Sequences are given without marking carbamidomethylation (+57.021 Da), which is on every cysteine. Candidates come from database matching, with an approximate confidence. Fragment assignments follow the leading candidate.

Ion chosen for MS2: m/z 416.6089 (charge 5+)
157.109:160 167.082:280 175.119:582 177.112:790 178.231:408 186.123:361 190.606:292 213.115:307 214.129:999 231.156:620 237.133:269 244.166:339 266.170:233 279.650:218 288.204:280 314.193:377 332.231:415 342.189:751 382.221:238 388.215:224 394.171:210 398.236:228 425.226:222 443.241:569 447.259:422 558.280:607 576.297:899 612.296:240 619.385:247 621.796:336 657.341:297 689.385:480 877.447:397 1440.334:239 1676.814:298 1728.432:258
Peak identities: 332.23 (y3 +GKK), 447.26 (y4 +D), 576.30 (y5 +E), 689.39 (y6 +L), 877.45 (y8 +GM), 214.13 (b2 +RG), 342.19 (b3 +Q), 443.24 (b4 +T), 558.28 (y5-H2O), 279.65 (y5-H2O^2+), 425.23 (b4-H2O), 213.12 (b4-H2O^2+), 621.80 (b11-NH3^2+), 314.19 (a3), 186.12 (GK internal), 237.13 (VH internal)
Call: RGQTCVVHYTGMLEDGKK
ID confidence: probable, 90%
Other contenders: none
Matched intensity: 54%
From protein: Peptidyl-prolyl cis-trans isomerase FKBP1A (Fkbp1a, P26883)

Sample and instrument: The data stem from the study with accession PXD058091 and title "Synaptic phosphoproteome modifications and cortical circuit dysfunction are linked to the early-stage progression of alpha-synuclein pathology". Taxonomy: Mus musculus. The sample: strain: C57; material: sensorimotor cortex homogenate; treatment: alpha-synuclein preformed fibrils; time: 3 months post-injection; extract: phosphopeptide enrichment (PolyMAC). Protein cleavage by trypsin. MS2 spectra: HCD, acquired on Orbitrap Fusion Lumos.